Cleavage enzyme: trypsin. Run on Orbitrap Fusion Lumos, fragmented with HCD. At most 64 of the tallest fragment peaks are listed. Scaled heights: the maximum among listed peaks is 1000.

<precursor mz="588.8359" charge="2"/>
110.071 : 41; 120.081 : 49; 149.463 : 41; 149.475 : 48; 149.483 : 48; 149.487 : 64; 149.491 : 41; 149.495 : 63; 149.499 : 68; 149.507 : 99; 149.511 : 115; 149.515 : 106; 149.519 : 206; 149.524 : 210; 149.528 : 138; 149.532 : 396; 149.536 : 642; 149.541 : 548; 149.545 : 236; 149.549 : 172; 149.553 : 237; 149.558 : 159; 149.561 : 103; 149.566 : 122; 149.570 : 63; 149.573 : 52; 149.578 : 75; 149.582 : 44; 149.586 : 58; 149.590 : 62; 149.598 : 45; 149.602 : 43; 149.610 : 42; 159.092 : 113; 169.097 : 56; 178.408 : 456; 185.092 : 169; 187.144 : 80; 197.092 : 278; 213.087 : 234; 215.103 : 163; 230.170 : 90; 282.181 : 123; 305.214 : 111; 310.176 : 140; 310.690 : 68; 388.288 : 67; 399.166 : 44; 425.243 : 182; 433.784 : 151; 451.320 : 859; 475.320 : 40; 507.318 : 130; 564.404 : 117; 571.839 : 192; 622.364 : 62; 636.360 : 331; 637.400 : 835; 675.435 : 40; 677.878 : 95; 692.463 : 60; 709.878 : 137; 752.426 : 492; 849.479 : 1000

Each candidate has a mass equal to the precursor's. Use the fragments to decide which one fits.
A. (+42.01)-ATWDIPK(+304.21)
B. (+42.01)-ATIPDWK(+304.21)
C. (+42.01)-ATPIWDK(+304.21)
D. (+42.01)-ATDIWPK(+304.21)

The answer is B, (+42.01)-ATIPDWK(+304.21). The counts of b and y ions that match are 2 for A, 6 for B, 4 for C and 2 for D.

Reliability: 98%
Peak identities: 159.092 (imm(W)), 197.092 (b2-H2O), 215.103 (b2), 305.214 (whole tag), 310.176 (b3-H2O), 399.166 (internal-PDW), 425.243 (b4), 451.320 (y1), 637.400 (y2), 752.426 (y3), 849.479 (y4)